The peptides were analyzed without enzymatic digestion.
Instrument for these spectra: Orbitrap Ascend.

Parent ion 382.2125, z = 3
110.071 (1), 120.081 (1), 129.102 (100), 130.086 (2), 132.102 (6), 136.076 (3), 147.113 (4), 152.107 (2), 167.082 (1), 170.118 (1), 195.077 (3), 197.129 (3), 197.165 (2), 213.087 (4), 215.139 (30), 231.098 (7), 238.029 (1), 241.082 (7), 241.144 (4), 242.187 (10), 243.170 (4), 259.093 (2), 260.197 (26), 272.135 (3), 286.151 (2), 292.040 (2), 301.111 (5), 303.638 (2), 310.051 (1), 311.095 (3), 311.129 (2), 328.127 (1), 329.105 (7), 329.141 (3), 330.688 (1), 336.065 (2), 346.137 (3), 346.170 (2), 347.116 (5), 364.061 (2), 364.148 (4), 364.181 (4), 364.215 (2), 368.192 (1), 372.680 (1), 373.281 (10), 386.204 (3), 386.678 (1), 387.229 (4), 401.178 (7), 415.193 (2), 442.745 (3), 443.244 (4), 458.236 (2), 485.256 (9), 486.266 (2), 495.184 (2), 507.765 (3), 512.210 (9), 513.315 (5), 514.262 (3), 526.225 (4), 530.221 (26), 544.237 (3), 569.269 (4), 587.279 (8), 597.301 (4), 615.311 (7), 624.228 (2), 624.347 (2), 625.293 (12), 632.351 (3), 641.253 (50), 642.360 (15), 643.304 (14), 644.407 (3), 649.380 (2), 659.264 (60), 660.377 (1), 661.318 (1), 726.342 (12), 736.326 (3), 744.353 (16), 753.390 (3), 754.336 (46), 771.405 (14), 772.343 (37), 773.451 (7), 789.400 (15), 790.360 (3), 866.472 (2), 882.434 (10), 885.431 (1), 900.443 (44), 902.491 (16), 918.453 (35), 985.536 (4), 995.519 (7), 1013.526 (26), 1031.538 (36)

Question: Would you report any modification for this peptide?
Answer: No modification to report.

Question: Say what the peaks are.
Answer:
ion	m/z
y1+	132.102
y2+	260.197
y3+	373.281
y5+	644.407
y6+	773.451
y6++	387.229
y7+	902.491
y8+	1031.538
b6+	772.343
b6++	386.678
b7+	885.431
b8+	1013.526
y2-H2O+	242.187
y2-NH3+	243.170
y7-H2O++	442.745
b6-H2O+	754.336
b8-H2O+	995.519
a2+	215.139
a6+	744.353
a8+	985.536
internal ERD	401.178
internal EER	415.193
internal RDLK	513.315
internal ERDL	514.262
internal EERD	530.221
internal EEER	544.237

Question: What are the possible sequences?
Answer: LEEERDLKI
Probability: 0.98

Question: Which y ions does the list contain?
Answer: y1, y2, y3, y5, y6, y7 and y8.